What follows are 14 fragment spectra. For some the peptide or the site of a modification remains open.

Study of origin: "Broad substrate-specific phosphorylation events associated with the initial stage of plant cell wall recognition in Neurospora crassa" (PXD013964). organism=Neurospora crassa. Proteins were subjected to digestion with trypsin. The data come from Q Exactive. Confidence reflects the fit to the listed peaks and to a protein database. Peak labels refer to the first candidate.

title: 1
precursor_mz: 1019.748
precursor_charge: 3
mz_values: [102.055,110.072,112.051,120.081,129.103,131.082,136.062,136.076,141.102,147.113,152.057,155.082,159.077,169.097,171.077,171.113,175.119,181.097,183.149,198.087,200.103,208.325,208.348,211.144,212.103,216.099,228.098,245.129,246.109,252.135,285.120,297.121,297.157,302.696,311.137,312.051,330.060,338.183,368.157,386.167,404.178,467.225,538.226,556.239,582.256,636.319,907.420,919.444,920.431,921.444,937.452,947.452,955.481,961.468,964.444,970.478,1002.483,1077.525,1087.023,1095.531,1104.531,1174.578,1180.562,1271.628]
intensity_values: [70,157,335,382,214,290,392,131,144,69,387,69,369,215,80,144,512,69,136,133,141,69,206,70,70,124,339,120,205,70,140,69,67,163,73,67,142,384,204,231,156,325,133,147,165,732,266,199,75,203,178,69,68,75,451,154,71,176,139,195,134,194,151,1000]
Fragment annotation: 102.06 imm. E, 131.08 a2, 136.08 imm. Y, 141.10 internal PA-CO, 155.08 internal GP, 159.08 b2, 169.10 internal PA, 171.11 internal LG, 175.12 y1, 183.15 internal PL-CO, 198.09 internal ASG-H2O, 211.14 internal PL, 212.10 internal PN, 216.10 internal ASG, 228.10 b3-H2O, 246.11 b3, 285.12 b4-H2O, 338.18 y2, 386.17 b5-H2O, 404.18 b5, 467.23 y3, 582.26 y4, 636.32 y11(2+), 907.42 y7, 955.48 y18-H3PO4(2+), 964.44 y8, 1077.53 y9, 1104.53 y21-H3PO4(2+), 1174.58 y10, 1271.63 y11
ID: SASGTS(ph)T(ph)PNSGSSRPAT(ph)PPLGPVEDEYR (confidence 15%) or SASGTST(ph)PNS(ph)GSSRPAT(ph)PPLGPVEDEYR (confidence 15%) or SASGTS(ph)T(ph)PNSGS(ph)SRPATPPLGPVEDEYR (confidence 10%) or SASGTS(ph)T(ph)PNSGSS(ph)RPATPPLGPVEDEYR (confidence 10%)
Positional isomers that this scan does not fully resolve.
Observed mass: 3056.222 Da

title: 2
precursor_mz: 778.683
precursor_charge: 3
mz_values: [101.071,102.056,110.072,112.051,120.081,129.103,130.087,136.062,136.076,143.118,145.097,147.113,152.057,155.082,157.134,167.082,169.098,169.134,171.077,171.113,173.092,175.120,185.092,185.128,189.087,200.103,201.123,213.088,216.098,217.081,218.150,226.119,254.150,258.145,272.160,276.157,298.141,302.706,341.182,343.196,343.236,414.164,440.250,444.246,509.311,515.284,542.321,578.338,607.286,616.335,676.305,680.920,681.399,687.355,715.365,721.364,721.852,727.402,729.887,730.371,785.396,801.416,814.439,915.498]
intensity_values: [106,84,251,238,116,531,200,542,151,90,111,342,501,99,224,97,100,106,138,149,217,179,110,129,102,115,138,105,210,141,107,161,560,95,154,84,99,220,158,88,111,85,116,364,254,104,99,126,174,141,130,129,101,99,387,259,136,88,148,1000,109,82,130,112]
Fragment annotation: 102.06 imm. E, 129.10 y1-H2O, 130.09 y1-NH3, 136.08 imm. Y, 145.10 y3(2+), 147.11 y1, 189.09 a2, 201.12 y2-NH3, 217.08 b2, 218.15 y2, 272.16 y3-NH3, 343.20 y4-NH3, 414.16 b4-H2O, 542.32 y6-H3PO4, 727.40 y8-H3PO4, 785.40 y16-H3PO4(2+), 814.44 y9-H3PO4, 915.50 y10-H3PO4
ID: TDNTAYPDKENATSNALS(ph)AAAK with an M+1 precursor (confidence 80%) or TDNTAYPDKENATS(ph)NALSAAAK with an M+1 precursor (confidence 10%)
Positional isomers that this scan does not fully resolve.
Observed mass: 2333.027 Da (M+1 peak)

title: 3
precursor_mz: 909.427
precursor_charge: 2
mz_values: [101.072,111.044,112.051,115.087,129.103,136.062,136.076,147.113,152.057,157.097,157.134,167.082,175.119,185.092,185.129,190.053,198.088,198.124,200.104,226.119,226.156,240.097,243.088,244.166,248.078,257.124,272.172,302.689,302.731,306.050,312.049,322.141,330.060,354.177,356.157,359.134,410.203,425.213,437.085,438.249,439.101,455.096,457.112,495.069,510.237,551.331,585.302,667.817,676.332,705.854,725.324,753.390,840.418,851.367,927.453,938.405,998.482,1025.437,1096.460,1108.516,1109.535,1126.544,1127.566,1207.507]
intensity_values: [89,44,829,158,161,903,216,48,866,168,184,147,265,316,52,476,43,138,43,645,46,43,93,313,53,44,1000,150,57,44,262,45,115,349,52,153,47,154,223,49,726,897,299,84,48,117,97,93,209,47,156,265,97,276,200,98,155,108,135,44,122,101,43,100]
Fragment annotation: 101.07 imm. Q, 129.10 y1-H2O, 147.11 y1, 157.13 a2, 185.13 b2, 226.16 y2-H2O, 244.17 y2, 585.30 y6-H3PO4, 676.33 y14-H3PO4(2+), 725.32 y14(2+), 753.39 y8-H3PO4, 840.42 y9-H3PO4, 851.37 y8, 927.45 y10-H3PO4, 938.41 y9, 1025.44 y10, 1096.46 y11, 1126.54 y12-H3PO4, 1207.51 y12-NH3
ID: AIPSPQQASSPAGSQS(ph)PK (confidence 85%) or AIPSPQQASSPAGS(ph)QSPK (confidence 10%)
Positional isomers that this scan does not fully resolve.
Modifications: phosphorylation on S16 | Observed mass: 1816.839 Da

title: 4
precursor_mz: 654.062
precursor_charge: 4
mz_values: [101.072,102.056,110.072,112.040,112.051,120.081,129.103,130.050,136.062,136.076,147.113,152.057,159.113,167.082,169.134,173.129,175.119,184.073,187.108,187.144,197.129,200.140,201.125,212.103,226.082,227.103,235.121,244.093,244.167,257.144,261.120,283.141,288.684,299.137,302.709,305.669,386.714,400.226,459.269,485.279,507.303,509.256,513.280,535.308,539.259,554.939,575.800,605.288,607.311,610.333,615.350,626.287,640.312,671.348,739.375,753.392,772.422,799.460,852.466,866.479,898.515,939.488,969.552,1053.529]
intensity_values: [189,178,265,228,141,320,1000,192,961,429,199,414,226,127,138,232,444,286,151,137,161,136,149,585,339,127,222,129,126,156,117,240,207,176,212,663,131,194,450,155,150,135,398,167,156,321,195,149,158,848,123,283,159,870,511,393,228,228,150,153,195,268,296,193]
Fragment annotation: no assignments
ID: no peptide assigned
Observed mass: 2612.219 Da

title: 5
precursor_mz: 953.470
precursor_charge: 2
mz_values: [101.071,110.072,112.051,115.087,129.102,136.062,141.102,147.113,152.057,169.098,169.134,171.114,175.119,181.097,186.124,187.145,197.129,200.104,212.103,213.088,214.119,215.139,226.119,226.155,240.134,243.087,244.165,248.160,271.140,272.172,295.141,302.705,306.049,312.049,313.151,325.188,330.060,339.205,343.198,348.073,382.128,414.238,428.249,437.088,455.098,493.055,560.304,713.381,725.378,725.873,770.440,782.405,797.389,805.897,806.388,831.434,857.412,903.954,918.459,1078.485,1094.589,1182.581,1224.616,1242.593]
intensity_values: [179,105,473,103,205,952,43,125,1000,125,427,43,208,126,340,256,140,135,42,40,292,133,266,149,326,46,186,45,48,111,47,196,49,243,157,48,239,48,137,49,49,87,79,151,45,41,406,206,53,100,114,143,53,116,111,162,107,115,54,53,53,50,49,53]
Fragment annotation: 101.07 imm. Q, 129.10 y1-H2O, 147.11 y1, 187.15 a2, 197.13 b2-H2O, 215.14 b2, 226.16 y2-H2O, 244.17 y2, 325.19 b3-H2O, 343.20 b3, 414.24 b4, 428.25 y4, 713.38 b7, 782.41 b8-H2O, 1094.59 b11-H3PO4
ID: TIQAAVESPKS(ph)PTSPSPK with an M+1 precursor (confidence 55%) or TIQAAVES(ph)PKSPTSPSPK with an M+1 precursor (confidence 25%)
Positional isomers that this scan does not fully resolve.
Observed mass: 1904.925 Da (M+1 peak)

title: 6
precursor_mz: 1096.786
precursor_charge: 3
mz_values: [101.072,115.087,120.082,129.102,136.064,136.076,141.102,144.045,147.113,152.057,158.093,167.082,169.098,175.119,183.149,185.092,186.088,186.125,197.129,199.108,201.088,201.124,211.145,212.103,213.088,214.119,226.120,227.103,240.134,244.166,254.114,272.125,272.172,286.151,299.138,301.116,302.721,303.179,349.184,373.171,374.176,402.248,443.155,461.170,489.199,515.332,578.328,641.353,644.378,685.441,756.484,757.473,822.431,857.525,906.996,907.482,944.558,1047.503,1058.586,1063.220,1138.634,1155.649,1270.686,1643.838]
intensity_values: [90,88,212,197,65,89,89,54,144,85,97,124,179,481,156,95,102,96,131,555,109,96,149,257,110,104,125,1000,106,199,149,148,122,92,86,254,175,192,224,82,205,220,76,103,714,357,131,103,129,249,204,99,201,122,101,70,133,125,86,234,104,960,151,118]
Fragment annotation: 101.07 a1, 120.08 imm. F, 158.09 y1-NH3, 175.12 y1, 212.10 b2-H2O, 213.09 b2-NH3, 286.15 y2-NH3, 299.14 internal PNS, 303.18 y2, 374.18 internal PEF, 402.25 y3, 461.17 b4-NH3, 489.20 internal PEFD, 515.33 y4, 578.33 y11(2+), 685.44 y6, 756.48 y7, 822.43 y15(2+), 857.53 y8, 944.56 y9, 1058.59 y10, 1138.63 y11-NH3, 1155.65 y11, 1270.69 y12, 1643.84 y15
ID: QTTM(ox)MS(ph)NAS(ph)DDTAIPEFDPNSTAGILVQR with an M+2 precursor (confidence 30%) or QTTM(ox)MS(ph)NASDDT(ph)AIPEFDPNSTAGILVQR with an M+2 precursor (confidence 15%) or QTT(ph)M(ox)MSN(deam)ASDDT(ph)AIPEFDPNSTAGILVQR with an M+1 precursor (confidence 15%) or Q(deam)TT(ph)M(ox)MSNASDDT(ph)AIPEFDPNSTAGILVQR with an M+1 precursor (confidence 5%)
Observed mass: 3287.336 Da (M+2 peak)

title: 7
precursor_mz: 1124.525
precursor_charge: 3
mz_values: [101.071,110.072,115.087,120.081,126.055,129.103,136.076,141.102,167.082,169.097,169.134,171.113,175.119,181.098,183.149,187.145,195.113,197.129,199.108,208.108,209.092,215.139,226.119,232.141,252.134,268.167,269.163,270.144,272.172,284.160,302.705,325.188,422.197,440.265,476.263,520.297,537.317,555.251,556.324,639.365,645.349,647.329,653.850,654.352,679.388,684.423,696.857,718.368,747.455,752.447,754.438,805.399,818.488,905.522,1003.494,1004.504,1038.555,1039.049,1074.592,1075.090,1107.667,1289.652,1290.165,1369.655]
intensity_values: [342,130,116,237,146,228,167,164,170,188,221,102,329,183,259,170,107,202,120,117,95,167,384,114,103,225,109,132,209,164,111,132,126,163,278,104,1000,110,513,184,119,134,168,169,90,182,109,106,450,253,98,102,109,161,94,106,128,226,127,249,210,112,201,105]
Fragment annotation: 101.07 a1, 175.12 y1, 208.11 b2-H2O, 209.09 b2-NH3, 226.12 b2, 269.16 y5(2+), 272.17 y2, 325.19 b3, 440.27 y4, 520.30 y5-NH3, 537.32 y5, 679.39 b6-NH3, 696.86 b13-NH3(2+), 747.46 y7, 818.49 y8, 905.52 y9
ID: QPVDKKPETGTIDLTGT(ph)DDEEDSAPLPPAPR with an M+2 precursor (confidence 25%) or QPVDKKPETGTIDLT(ph)GTDDEEDSAPLPPAPR with an M+2 precursor (confidence 25%) or QPVDKKPET(ph)GTIDLTGTDDEEDSAPLPPAPR with an M+2 precursor (confidence 20%) or QPVDKKPETGT(ph)IDLTGTDDEEDSAPLPPAPR with an M+2 precursor (confidence 15%)
Positional isomers that this scan does not fully resolve.
Observed mass: 3370.553 Da (M+2 peak)

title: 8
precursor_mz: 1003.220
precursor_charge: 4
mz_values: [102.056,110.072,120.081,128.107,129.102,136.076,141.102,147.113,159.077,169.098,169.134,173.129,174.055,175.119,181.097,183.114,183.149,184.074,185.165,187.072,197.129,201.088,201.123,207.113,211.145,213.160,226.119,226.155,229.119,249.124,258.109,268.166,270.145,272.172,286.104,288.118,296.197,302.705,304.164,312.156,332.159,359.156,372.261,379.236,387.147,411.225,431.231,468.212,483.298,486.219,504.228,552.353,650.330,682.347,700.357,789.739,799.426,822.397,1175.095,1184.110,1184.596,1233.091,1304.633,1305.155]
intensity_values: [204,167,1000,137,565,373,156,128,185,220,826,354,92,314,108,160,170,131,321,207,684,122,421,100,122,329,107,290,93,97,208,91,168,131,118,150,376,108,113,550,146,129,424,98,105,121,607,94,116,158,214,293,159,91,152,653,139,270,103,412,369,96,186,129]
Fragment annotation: 102.06 imm. E, 120.08 imm. F, 129.10 y1-H2O, 147.11 y1, 173.13 a2, 183.11 b2-H2O, 201.12 b2, 258.11 internal GEA, 268.17 internal APV, 270.15 b3-H2O, 288.12 internal TGE, 296.20 internal PVV, 312.16 internal PVD, 359.16 internal TGEA, 372.26 y3, 411.23 internal PVDV, 486.22 b5-H2O, 504.23 b5, 552.35 y5-H3PO4, 650.33 y5, 682.35 b7-H2O, 700.36 b7, 799.43 b8, 1304.63 b13
ID: VTSSEPVVFTGEAPVDVDATSFFFKDEEEAQPT(ph)PKK with an M+1 precursor (confidence 50%) or VTSSEPVVFTGEAPVDVDATSFFFKDEEEAQ(deam)PT(ph)PKK (confidence 5%)
Deamidation and a 13C precursor both add about 1 Da.
Observed mass: 4008.851 Da (M+1 peak)

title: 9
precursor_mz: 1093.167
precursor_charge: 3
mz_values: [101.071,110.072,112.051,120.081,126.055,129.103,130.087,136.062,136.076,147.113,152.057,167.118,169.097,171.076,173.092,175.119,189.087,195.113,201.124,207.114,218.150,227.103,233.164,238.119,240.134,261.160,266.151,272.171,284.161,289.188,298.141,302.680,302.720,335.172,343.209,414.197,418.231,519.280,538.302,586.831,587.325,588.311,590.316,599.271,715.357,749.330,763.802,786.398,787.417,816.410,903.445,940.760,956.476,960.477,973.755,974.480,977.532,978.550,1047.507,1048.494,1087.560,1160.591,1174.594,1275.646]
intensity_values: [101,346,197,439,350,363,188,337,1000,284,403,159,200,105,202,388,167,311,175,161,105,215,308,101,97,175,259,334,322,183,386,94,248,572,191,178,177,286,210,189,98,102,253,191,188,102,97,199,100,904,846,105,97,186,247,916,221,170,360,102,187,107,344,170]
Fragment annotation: 101.07 imm. Q, 129.10 y1-H2O, 130.09 y1-NH3, 136.08 imm. Y, 147.11 y1, 171.08 b2-H2O, 173.09 internal TA, 189.09 b2, 201.12 y2-NH3, 218.15 y2, 227.10 internal PE, 284.16 b3-H2O, 289.19 y3, 298.14 internal PEA, 418.23 y4, 519.28 y5, 590.32 y6, 599.27 internal PEATEA, 715.36 b8-H3PO4, 786.40 b9-H3PO4, 816.41 y8, 903.45 y9, 956.48 y10-H2O, 974.48 y10, 1087.56 y11, 1174.59 y12, 1275.65 y13
ID: TSISSGS(ph)IAQASTYSGSTAYTSIASPEATEAAK with an M+2 precursor (confidence 25%) or TSISS(ph)GSIAQASTYSGSTAYTSIASPEATEAAK with an M+2 precursor (confidence 20%) or TSIS(ph)SGSIAQASTYSGSTAYTSIASPEATEAAK with an M+2 precursor (confidence 10%) or TSISSGSIAQAS(ph)TYSGSTAYTSIASPEATEAAK with an M+2 precursor (confidence 5%)
Positional isomers that this scan does not fully resolve.
Observed mass: 3276.479 Da (M+2 peak)

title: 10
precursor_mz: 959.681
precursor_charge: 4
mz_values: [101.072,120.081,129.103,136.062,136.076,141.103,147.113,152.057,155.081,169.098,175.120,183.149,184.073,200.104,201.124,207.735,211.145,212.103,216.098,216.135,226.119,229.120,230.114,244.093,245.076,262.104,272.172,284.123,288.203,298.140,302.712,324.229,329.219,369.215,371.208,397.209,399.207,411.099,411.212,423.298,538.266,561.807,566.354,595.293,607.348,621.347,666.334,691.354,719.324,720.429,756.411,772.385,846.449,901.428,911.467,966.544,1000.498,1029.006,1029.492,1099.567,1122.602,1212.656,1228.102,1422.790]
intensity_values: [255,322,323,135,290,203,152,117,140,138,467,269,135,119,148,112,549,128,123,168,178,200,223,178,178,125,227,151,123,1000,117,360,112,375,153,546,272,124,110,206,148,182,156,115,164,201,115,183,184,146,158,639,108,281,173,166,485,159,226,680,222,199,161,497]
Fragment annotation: 101.07 a2, 120.08 imm. F, 136.08 imm. Y, 175.12 y1, 216.10 b3, 538.27 y4, 595.29 y5, 666.33 y6, 1029.01 y20-H3PO4(2+), 1228.10 y24-H3PO4(2+)
ID: GASPMAFDYNQVPPGFPPQSQIEGAQGTQS(ph)AGPHER with an M+2 precursor (confidence 25%) or GASPMAFDYNQVPPGFPPQS(ph)QIEGAQGTQSAGPHER with an M+2 precursor (confidence 10%) or GASPMAFDY(ph)NQVPPGFPPQSQIEGAQGTQSAGPHER with an M+2 precursor (confidence 10%) or GASPMAFDYNQVPPGFPPQSQIEGAQGT(ph)QSAGPHER with an M+2 precursor (confidence 10%)
Positional isomers that this scan does not fully resolve.
Observed mass: 3834.695 Da (M+2 peak)

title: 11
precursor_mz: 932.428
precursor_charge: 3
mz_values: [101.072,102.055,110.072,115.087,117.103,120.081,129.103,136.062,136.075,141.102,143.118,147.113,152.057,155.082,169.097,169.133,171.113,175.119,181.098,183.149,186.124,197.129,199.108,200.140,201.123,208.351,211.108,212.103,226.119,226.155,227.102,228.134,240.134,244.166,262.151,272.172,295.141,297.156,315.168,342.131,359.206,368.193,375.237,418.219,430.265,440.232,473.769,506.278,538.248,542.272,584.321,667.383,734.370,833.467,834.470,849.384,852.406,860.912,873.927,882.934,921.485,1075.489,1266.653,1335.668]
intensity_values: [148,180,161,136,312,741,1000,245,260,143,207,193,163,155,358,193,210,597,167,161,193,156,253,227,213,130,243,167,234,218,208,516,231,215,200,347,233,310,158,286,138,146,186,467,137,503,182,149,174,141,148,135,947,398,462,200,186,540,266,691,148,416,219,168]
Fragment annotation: 101.07 imm. Q, 120.08 imm. F, 136.08 imm. Y, 175.12 y1, 200.14 a2, 211.11 b2-NH3, 228.13 b2, 272.17 y2, 297.16 b3-H2O, 315.17 b3, 359.21 y3, 368.19 b4-H2O, 584.32 internal PGFGPK, 921.49 y8, 1266.65 y11, 1335.67 y12-H3PO4
ID: VQSAPNT(ph)PGFGPKS(ph)PTFSQYALSPR with an M+1 precursor (confidence 80%)
Observed mass: 2794.262 Da (M+1 peak)

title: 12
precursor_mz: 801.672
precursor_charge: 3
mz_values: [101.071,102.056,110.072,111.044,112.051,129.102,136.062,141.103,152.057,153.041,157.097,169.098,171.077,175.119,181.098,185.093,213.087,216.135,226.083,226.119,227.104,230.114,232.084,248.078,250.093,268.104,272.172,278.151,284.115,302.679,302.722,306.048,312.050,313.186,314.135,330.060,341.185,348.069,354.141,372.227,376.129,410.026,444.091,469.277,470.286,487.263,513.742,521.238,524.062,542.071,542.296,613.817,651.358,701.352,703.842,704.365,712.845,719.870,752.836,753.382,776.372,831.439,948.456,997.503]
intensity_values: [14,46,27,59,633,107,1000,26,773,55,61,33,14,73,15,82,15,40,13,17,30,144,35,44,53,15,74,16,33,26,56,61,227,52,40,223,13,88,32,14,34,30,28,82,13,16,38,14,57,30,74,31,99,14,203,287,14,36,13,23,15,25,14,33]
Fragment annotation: 102.06 imm. E, 110.07 imm. H, 175.12 y1, 272.17 y2, 314.14 b3, 513.74 y9(2+), 651.36 y6
ID: TDPDTM(ox)HTSSGTEPPT(ph)PPNAPR with an M+1 precursor (confidence 45%)
Observed mass: 2401.994 Da (M+1 peak)

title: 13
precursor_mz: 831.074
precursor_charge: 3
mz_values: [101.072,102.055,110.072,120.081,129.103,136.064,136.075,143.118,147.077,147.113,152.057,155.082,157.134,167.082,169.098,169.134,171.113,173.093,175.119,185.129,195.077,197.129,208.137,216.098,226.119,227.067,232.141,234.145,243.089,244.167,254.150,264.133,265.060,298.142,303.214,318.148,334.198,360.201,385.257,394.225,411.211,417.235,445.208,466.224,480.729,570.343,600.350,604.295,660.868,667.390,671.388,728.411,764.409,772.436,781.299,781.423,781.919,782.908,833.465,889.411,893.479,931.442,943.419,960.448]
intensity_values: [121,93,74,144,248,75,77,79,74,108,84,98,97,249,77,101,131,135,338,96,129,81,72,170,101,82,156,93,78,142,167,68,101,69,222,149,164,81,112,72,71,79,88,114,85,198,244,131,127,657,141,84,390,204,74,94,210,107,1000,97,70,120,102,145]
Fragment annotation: 101.07 imm. Q, 102.06 imm. E, 143.12 a2, 171.11 b2, 175.12 y1, 232.14 y2, 254.15 b3-CH4SO, 318.15 b3, 334.20 y6(2+), 360.20 y3, 417.24 y8-H3PO4(2+), 466.22 y8(2+), 570.34 y5, 667.39 y6, 833.47 y8-H3PO4, 889.41 b8, 931.44 y8, 943.42 b9-NH3, 960.45 b9
ID: VAM(ox)LNTNEAVATSQLPS(ph)PPLQGR with an M+1 precursor (confidence 90%)
Modifications: oxidation on M3 and phosphorylation on S17 | Observed mass: 2490.200 Da (M+1 peak)

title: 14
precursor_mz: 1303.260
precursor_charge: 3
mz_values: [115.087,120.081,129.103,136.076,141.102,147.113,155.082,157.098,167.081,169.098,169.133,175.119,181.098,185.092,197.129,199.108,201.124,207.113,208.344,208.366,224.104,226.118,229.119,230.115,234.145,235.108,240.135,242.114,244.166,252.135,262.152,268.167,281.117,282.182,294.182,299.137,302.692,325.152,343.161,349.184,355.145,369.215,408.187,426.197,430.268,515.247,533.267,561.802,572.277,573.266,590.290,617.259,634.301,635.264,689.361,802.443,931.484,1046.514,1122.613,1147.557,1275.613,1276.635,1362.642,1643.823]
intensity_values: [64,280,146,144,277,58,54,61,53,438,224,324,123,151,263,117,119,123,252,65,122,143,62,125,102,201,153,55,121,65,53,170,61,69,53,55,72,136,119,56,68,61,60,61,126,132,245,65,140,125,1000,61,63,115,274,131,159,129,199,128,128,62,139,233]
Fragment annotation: 120.08 imm. F, 129.10 internal VG-CO, 136.08 imm. Y, 141.10 internal AP-CO, 155.08 internal PG, 157.10 internal VG, 167.08 internal PS-H2O, 169.10 internal AP, 175.12 y1, 181.10 internal PT-H2O, 185.09 internal PS, 199.11 internal PT, 201.12 internal TV, 207.11 a2, 224.10 internal PSG-H2O, 230.12 internal GAT, 235.11 b2, 240.14 internal APA, 242.11 internal PSG, 262.15 y2, 282.18 internal PAL, 343.16 internal TPSG, 349.18 y3, 369.22 internal PALS, 515.25 internal PSGTTA, 533.27 y5, 572.28 y6-H2O, 573.27 y6-NH3, 590.29 y6, 617.26 b6-H2O, 635.26 b6, 689.36 y7, 802.44 y8, 931.48 y9, 1046.51 y10, 1147.56 y11, 1275.61 y13, 1362.64 y14, 1643.82 y17
ID: SFVDGEPGMS(ph)PTVYTTPSGTTAPALSGATDELVGPSSSR with an M+1 precursor (confidence 65%) or SFVDGEPGMSPTVYTT(ph)PSGTTAPALSGATDELVGPSSSR with an M+1 precursor (confidence 10%) or SFVDGEPGMSPT(ph)VYTTPSGTTAPALSGATDELVGPSSSR with an M+1 precursor (confidence 5%)
Positional isomers that this scan does not fully resolve.
Observed mass: 3906.758 Da (M+1 peak)